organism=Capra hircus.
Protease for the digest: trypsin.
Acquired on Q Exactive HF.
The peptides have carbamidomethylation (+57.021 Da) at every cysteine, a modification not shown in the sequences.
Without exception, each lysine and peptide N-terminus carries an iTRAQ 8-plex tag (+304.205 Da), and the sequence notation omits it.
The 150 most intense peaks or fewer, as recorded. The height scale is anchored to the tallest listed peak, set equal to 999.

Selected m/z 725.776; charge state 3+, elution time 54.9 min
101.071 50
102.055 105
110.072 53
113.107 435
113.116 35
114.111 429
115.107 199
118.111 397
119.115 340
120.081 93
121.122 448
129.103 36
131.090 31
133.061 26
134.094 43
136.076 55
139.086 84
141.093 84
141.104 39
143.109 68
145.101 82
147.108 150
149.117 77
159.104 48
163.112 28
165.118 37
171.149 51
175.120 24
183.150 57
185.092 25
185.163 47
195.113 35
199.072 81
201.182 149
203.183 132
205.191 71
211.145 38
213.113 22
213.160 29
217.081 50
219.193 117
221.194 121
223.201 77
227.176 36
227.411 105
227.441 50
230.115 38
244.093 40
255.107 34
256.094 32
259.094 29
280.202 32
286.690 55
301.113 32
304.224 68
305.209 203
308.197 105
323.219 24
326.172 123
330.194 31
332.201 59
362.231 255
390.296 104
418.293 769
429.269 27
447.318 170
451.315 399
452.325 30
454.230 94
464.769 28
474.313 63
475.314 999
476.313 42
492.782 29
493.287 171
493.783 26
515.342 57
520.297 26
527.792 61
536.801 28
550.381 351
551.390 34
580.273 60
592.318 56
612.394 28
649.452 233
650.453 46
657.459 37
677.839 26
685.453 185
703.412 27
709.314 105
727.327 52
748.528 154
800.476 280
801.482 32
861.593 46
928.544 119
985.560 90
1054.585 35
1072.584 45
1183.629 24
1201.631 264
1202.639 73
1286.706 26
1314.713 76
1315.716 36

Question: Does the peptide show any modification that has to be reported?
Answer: No modifications to list.

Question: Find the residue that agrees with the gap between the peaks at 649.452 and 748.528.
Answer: It works out to 99.076, which fits valine (V) (residue mass 99.068).

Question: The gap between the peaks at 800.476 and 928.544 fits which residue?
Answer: The residue mass of glutamine (Q) is 128.059, which matches the gap of 128.068.

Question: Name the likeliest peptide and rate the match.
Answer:
- GIPLDQGSELLVVVK 99%

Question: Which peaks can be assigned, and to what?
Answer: 101.071 imm(Q) | 102.055 imm(E) | 113.107 reporter ion | 113.116 reporter ion | 114.111 reporter ion | 115.107 reporter ion | 118.111 reporter ion | 119.115 reporter ion | 121.122 reporter ion | 185.163 LV-CO internal | 199.072 SE-H2O internal | 213.160 LV internal | 217.081 SE internal | 227.176 LL internal | 244.093 DQ internal | 301.113 DQG internal | 305.209 cleaved tag | 326.172 PLD internal | 362.231 b1 | 447.318 a2 | 451.315 y1 | 454.230 PLDQ internal | 475.314 b2 | 476.313 b2 isotope | 550.381 y2 | 551.390 y2 isotope | 649.452 y3 | 650.453 y3 isotope | 657.459 a4 | 685.453 b4 | 748.528 y4 | 800.476 b5 | 801.482 b5 isotope | 861.593 y5 | 928.544 b6 | 985.560 b7 | 1054.585 b8-H2O | 1072.584 b8 | 1183.629 b9-H2O | 1201.631 b9 | 1202.639 b9 isotope | 1314.713 b10 | 1315.716 b10 isotope

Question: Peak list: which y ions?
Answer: y1, y2, y3, y4 and y5.

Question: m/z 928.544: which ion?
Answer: It is b6 at m/z 928.544: the first 6 residues (GIPLDQ), charge 1+.

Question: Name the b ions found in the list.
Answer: b1, b2, b4, b5, b6, b7, b8, b9 and b10.